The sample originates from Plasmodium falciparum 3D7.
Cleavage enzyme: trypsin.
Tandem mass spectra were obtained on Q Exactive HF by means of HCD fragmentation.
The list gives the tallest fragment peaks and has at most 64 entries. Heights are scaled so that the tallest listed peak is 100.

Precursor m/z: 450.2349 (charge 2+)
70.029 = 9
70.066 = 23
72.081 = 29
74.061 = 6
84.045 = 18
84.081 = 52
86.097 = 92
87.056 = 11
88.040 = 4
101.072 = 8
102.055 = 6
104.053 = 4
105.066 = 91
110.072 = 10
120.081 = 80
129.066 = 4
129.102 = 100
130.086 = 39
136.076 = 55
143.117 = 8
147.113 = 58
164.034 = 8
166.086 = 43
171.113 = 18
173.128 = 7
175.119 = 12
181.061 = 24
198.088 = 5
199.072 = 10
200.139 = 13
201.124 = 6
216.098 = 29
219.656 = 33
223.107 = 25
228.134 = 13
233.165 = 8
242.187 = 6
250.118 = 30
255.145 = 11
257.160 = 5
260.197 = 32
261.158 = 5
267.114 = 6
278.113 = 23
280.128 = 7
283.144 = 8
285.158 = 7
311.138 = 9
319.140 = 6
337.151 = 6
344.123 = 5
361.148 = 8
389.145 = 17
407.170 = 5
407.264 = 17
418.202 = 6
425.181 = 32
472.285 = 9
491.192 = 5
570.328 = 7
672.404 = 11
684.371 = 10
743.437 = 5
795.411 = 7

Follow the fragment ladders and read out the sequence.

The neutral mass calculated from the precursor m/z 450.2349 and charge 2+ is 898.455 Da.

y ladder as read from the C-terminus, with water plus a proton (19.018) as the base:
y1 147.113: +128.095 = K
y2 260.197: +113.084 = L/I
y3 407.264: +147.067 = F
y4 570.328: +163.064 = Y
y5 684.371: +114.043 = N
From the last y ion to the whole peptide (MH+): 215.09 = a gap consistent with N + T, or Q + S

Putting the steps together: <gap 215.09>NYFLK. This is not a full sequence. L stands for leucine or isoleucine, which have the same mass.

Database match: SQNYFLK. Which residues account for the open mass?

SQ accounts for the 215.09 gap (calc. 215.091).
The peptide's calculated mass is 898.455 Da.

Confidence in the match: confident
What each peak is:
| m/z | ion |
|---|---|
| 129.102 | y1-H2O |
| 86.097 | imm. L/I |
| 120.081 | imm. F |
| 147.113 | y1 |
| 136.076 | imm. Y |
| 84.081 | imm. K-NH3 |
| 130.086 | y1-NH3 |
| 425.181 | internal-NYF |
| 260.197 | y2 |
| 216.098 | b2 |
| 84.045 | imm. Q-NH3 |
| 407.264 | y3 |
| 87.056 | imm. N |
| 199.072 | b2-NH3 |
| 684.371 | y5 |
| 101.072 | imm. Q |
| 570.328 | y4 |
| 242.187 | y2-H2O |
| 198.088 | b2-H2O |